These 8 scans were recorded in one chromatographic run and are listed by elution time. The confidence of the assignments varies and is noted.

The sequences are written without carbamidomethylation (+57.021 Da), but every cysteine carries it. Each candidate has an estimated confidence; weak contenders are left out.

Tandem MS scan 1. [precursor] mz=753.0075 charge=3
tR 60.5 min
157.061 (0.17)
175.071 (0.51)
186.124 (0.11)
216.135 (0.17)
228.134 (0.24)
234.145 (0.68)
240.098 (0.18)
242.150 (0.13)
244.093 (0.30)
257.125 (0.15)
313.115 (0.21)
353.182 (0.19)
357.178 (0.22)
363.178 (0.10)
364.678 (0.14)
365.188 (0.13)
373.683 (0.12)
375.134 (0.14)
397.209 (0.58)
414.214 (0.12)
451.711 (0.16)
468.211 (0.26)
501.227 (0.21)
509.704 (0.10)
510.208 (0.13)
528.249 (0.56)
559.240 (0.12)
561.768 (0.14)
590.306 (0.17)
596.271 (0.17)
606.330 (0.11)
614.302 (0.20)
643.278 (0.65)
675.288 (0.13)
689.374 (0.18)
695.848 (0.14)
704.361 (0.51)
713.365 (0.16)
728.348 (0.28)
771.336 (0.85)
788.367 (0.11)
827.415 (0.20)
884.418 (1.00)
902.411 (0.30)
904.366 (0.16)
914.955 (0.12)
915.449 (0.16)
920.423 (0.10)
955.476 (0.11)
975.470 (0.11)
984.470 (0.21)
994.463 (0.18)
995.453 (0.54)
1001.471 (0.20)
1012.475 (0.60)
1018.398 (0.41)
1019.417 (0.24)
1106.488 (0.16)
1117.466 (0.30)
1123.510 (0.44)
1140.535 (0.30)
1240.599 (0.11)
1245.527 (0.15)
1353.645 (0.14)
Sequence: SSSS(ph)PQHLNVQQLQDMYSK (likely); SSS(ph)SPQHLNVQQLQDMYSK (long shot); SS(ph)SSPQHLNVQQLQDMYSK (long shot)
Same sequence; the site is what is uncertain.
Taxon: Mus musculus
Fragment annotation for the first candidate: [(234.145, "y2"), (397.209, "y3"), (528.249, "y4"), (643.278, "y5"), (771.336, "y6"), (884.418, "y7"), (1012.475, "y8"), (1140.535, "y9"), (1353.645, "y11"), (914.955, "y15++"), (175.071, "b2"), (904.366, "b8"), (1018.398, "b9"), (509.704, "b9++"), (1117.466, "b10"), (559.240, "b10++"), (1245.527, "b11"), (216.135, "y2-H2O"), (994.463, "y8-H2O"), (995.453, "y8-NH3"), (1123.510, "y9-NH3"), (561.768, "y9-H2O++"), (157.061, "b2-H2O"), (244.093, "b3-H2O"), (920.423, "b9-H3PO4"), (228.134, "int LN"), (242.150, "int QL"), (257.125, "int QQ"), (357.178, "int LQD"), (363.178, "int PQH"), (375.134, "int QDM"), (590.306, "int PQHLN"), (689.374, "int PQHLNV"), (510.208, "b9++ 13C"), (915.449, "y15++ 13C")]

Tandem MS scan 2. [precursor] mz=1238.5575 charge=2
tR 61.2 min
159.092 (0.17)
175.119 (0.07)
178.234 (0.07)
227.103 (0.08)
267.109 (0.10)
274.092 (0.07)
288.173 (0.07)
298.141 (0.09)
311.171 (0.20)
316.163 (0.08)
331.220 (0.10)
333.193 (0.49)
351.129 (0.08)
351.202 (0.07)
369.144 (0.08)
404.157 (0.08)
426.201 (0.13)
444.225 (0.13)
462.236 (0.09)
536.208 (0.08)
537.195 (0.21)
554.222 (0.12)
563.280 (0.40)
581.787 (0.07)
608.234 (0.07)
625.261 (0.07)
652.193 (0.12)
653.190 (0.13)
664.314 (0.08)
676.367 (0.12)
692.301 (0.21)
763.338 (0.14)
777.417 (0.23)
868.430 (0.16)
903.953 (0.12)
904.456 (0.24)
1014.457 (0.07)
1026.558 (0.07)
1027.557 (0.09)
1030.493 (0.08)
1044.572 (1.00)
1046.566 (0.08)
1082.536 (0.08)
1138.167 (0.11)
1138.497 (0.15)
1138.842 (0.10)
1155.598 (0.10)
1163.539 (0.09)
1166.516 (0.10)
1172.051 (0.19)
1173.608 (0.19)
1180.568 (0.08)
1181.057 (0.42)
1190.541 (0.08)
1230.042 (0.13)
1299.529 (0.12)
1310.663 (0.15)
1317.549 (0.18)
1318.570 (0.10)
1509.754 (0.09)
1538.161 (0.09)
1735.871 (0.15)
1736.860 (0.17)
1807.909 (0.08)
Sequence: QS(ph)STADAPEAQHEPGITITEWK (toss-up); QSS(ph)TADAPEAQHEPGITITEWK (long shot); QSST(ph)ADAPEAQHEPGITITEWK (long shot)
Same sequence; the site is what is uncertain.
Taxon: Mus musculus
Fragment annotation for the first candidate: [(333.193, "y2"), (462.236, "y3"), (563.280, "y4"), (676.367, "y5"), (777.417, "y6"), (1044.572, "y9"), (1173.608, "y10"), (1310.663, "y11"), (1509.754, "y13"), (1735.871, "y15"), (868.430, "y15++"), (903.953, "y16++"), (316.163, "y2-NH3"), (444.225, "y3-H2O"), (1026.558, "y9-H2O"), (1027.557, "y9-NH3"), (1155.598, "y10-H2O"), (652.193, "b6-H2O"), (653.190, "b6-NH3"), (1230.042, "parent-NH3++"), (227.103, "int PE"), (267.109, "int HE"), (298.141, "int APE"), (426.201, "int PEAQ"), (692.301, "int PEAQHE"), (159.092, "imm. W"), (904.456, "y16++ 13C"), (1736.860, "y15 13C")]

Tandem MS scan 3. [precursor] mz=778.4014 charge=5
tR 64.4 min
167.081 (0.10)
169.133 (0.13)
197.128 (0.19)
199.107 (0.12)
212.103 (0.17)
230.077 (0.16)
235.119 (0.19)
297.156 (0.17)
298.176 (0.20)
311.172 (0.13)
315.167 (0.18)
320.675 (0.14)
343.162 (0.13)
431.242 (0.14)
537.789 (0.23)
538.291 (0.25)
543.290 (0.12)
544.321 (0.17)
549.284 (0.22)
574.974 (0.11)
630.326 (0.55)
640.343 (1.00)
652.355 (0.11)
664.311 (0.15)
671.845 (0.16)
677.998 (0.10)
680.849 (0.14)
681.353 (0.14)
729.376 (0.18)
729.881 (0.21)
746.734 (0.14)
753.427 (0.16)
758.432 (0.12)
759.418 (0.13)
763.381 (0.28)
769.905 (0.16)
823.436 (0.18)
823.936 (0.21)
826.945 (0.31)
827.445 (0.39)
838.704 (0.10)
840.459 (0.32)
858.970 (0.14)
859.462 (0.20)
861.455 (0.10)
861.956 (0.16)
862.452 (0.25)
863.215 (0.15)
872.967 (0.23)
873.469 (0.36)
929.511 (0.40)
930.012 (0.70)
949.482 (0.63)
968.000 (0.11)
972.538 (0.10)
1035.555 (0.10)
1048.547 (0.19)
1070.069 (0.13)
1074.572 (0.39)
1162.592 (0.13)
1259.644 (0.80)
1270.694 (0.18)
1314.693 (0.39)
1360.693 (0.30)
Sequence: GDGLVAPRPGSVAHPPHVIPNS(ph)PPSTPVPHSLPPSPSR (very likely)
Formula: C170H268N51O52P; Share of listed intensity explained: 49%; Stretches of unproven order: G1-G3, V5-H14, P15-H17, N21-S22, P23-T26, P27-V28, P29-H30, P34-R38
Fragment annotation: [(543.290, "y5"), (640.343, "y6"), (320.675, "y6++"), (753.427, "y7"), (840.459, "y8"), (1074.572, "y10"), (537.789, "y10++"), (1270.694, "y12"), (826.945, "y16++"), (230.077, "b3"), (343.162, "b4"), (1314.693, "b14"), (823.436, "b17++"), (872.967, "b18++"), (929.511, "b19++"), (652.355, "b20+++"), (769.905, "y15-NH3++"), (861.455, "y17-H3PO4++"), (315.167, "a4"), (431.242, "int PPHV"), (538.291, "y10++ 13C"), (823.936, "b17++ 13C"), (827.445, "y16++ 13C"), (861.956, "y17-H3PO4++ 13C"), (873.469, "b18++ 13C"), (930.012, "b19++ 13C")]
Probable co-eluting peptide: VPTPNVSVVDLTCR [z=2] - b2 197.128, b3 298.176, y4 549.284, y5 664.311, y6 763.381, y7 862.452, y8 949.482, y9 1048.547, y10 1162.592, y11 1259.644, y12 1360.693

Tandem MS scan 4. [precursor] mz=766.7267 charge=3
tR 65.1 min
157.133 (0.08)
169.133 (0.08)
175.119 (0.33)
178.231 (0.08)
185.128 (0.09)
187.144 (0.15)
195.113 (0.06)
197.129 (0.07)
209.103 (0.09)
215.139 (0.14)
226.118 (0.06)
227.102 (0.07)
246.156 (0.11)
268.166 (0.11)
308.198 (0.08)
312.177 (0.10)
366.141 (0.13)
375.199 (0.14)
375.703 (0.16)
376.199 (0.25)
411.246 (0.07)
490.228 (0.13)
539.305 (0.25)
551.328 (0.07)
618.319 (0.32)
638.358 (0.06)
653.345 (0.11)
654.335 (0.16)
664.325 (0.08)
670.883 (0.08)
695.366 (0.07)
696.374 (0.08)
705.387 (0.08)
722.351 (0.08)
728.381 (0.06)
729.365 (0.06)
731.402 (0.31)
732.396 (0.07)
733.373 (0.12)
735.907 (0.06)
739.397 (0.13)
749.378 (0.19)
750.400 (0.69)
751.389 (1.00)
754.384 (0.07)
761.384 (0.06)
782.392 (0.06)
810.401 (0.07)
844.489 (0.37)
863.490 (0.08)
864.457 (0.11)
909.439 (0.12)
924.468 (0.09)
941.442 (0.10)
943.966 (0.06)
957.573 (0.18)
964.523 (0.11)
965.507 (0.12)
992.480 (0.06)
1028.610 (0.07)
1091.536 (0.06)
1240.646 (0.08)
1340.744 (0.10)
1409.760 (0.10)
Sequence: LTMGM(ox)LKS(ph)PNTAILIKDEAR (likely); LTM(ox)GMLKS(ph)PNTAILIKDEAR (long shot)
Same sequence; the site is what is uncertain.
Taxon: Mus musculus
Fragment annotation for the first candidate: [(175.119, "y1"), (246.156, "y2"), (375.199, "y3"), (490.228, "y4"), (618.319, "y5"), (731.402, "y6"), (844.489, "y7"), (957.573, "y8"), (1028.610, "y9"), (1340.744, "y12"), (670.883, "y12++"), (754.384, "y13++"), (215.139, "b2"), (1409.760, "y13-H3PO4"), (705.387, "y13-H3PO4++"), (197.129, "b2-H2O"), (187.144, "a2")]

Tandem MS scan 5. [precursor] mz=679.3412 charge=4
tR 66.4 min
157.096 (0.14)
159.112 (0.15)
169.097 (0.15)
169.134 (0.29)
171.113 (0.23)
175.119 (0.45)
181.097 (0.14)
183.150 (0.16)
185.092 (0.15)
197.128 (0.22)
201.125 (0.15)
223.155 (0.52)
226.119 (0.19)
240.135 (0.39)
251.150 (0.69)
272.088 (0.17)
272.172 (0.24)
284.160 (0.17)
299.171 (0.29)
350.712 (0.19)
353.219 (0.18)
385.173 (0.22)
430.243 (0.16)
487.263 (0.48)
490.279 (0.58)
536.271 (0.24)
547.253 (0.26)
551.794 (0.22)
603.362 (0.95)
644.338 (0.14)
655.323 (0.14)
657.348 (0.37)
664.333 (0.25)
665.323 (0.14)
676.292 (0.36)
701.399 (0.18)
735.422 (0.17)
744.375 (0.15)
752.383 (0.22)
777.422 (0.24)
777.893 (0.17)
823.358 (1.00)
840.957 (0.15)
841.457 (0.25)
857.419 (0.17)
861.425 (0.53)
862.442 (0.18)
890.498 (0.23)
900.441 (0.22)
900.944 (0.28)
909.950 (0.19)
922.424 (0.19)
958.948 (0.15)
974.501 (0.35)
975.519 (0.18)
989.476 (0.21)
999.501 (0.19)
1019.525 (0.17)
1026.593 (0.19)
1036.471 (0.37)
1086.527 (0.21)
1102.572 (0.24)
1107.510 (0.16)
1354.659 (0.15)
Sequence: HIPAALPVSGTLS(ph)SSNPDLLQSHHR (long shot); HIPAALPVS(ph)GTLSSSNPDLLQSHHR (long shot); HIPAALPVSGTLSS(ph)SNPDLLQSHHR (long shot); HIPAALPVSGT(ph)LSSSNPDLLQSHHR (long shot)
Same sequence; the site is what is uncertain.
Fragment annotation for the first candidate: [(175.119, "y1"), (536.271, "y4"), (664.333, "y5"), (777.422, "y6"), (890.498, "y7"), (1102.572, "y9"), (551.794, "y9++"), (251.150, "b2"), (490.279, "b5"), (603.362, "b6"), (350.712, "b7++"), (223.155, "a2"), (240.135, "int PAA"), (284.160, "int PVS"), (353.219, "int IPAA")]

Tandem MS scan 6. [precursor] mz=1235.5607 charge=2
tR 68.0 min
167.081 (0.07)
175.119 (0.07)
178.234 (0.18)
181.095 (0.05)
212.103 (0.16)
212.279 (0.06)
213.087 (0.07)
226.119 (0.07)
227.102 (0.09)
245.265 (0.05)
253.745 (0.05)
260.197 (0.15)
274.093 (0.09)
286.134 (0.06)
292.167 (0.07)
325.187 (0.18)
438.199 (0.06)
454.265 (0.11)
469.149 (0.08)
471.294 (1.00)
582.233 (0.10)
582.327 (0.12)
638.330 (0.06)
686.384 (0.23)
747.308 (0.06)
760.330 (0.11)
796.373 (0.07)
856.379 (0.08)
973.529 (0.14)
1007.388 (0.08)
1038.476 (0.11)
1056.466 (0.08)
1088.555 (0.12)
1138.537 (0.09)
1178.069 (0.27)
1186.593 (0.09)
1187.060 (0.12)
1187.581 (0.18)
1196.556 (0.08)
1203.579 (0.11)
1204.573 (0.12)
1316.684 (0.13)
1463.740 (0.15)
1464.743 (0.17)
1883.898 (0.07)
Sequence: KYS(ph)SCSTIFLDDSTVSQPNLK (long shot); KYSSCS(ph)TIFLDDSTVSQPNLK (long shot); KYSS(ph)CSTIFLDDSTVSQPNLK (long shot); KYSSCST(ph)IFLDDSTVSQPNLK (long shot)
Same sequence; the site is what is uncertain.
Taxon: Mus musculus
Fragment annotation for the first candidate: [(260.197, "y2"), (471.294, "y4"), (686.384, "y6"), (973.529, "y9"), (1088.555, "y10"), (1203.579, "y11"), (1316.684, "y12"), (1463.740, "y13"), (292.167, "b2"), (1007.388, "b8"), (454.265, "y4-NH3"), (582.327, "y5-NH3"), (1056.466, "b9-H3PO4"), (1186.593, "parent-H3PO4++"), (212.103, "int PN"), (226.119, "int QP"), (325.187, "int PNL"), (1204.573, "y11 13C"), (1464.743, "y13 13C")]

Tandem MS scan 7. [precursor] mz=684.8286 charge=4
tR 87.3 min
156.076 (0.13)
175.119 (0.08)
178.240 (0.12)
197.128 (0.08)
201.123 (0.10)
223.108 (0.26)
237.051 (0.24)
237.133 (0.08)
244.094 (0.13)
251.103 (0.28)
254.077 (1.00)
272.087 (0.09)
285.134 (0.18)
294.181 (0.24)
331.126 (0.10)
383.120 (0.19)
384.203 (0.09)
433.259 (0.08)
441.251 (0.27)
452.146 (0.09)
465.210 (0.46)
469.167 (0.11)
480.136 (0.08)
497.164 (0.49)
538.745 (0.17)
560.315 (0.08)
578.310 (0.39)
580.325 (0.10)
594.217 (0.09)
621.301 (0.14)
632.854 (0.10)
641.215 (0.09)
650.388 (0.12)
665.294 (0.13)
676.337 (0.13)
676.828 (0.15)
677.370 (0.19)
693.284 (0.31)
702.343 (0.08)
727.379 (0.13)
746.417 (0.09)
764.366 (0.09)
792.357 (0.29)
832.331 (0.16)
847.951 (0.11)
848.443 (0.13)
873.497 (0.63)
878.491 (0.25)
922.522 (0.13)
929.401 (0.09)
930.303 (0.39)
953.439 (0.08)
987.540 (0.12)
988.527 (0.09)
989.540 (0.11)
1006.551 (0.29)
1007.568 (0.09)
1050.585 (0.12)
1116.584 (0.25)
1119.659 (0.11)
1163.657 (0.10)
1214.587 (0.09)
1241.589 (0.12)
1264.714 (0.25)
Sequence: ARS(ph)MDSSDLSDGAVTLQEYLELKK (toss-up); ARSMDS(ph)SDLSDGAVTLQEYLELKK (long shot); ARSMDSS(ph)DLSDGAVTLQEYLELKK (long shot)
Same sequence; the site is what is uncertain.
Taxon: Mus musculus
Fragment annotation for the first candidate: [(922.522, "y7"), (1050.585, "y8"), (1163.657, "y9"), (1264.714, "y10"), (632.854, "y10++"), (746.417, "y13++"), (641.215, "b5"), (930.303, "b8"), (832.331, "b8-H3PO4")]

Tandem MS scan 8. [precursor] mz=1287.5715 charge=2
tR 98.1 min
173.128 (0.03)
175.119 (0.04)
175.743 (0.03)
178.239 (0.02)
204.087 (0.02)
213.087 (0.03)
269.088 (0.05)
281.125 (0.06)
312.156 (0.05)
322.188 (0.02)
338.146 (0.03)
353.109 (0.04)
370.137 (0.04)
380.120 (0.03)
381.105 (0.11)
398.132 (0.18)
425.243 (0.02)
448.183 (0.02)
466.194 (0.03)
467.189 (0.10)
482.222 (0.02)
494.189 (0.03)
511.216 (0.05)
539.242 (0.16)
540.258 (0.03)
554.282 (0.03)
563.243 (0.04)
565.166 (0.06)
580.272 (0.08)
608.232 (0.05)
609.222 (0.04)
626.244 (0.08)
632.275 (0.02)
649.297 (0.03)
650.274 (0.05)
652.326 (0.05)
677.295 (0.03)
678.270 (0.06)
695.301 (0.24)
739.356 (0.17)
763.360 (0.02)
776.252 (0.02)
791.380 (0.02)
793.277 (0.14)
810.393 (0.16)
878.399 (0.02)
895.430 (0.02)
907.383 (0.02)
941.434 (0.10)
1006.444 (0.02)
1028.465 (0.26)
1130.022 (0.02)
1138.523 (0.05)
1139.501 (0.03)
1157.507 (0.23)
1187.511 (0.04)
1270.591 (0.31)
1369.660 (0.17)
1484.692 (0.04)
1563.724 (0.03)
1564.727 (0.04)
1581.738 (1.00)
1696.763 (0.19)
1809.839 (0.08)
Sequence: SLPS(ph)NGELDPDVLESMASLGCFR (near certain)
Formula: C105H169N28O41PS2; Share of listed intensity explained: 65%; Taxon: Mus musculus; Stretches of unproven order: S1-L2, P3-E7
Fragment annotation: [(175.119, "y1"), (322.188, "y2"), (482.222, "y3"), (539.242, "y4"), (652.326, "y5"), (739.356, "y6"), (810.393, "y7"), (941.434, "y8"), (1028.465, "y9"), (1157.507, "y10"), (1270.591, "y11"), (1369.660, "y12"), (1484.692, "y13"), (1581.738, "y14"), (791.380, "y14++"), (1696.763, "y15"), (1809.839, "y16"), (1187.511, "y21++"), (1139.501, "y10-H2O"), (1563.724, "y14-H2O"), (1564.727, "y14-NH3"), (1138.523, "y21-H3PO4++"), (173.128, "a2"), (213.087, "int DP"), (312.156, "int PDV"), (425.243, "int PDVL"), (554.282, "int PDVLE"), (565.166, "int PS(ph)NGE")]

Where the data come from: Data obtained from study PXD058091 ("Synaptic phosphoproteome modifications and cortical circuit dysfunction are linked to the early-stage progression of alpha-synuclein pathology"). Taxonomy: Mus musculus. Conditions of this sample: strain: C57; material: sensorimotor cortex homogenate; treatment: monomeric alpha-synuclein (control); time: 3 months post-injection; extract: phosphopeptide enrichment (PolyMAC). Enzyme: trypsin. How were the spectra acquired? On Orbitrap Fusion Lumos, using HCD.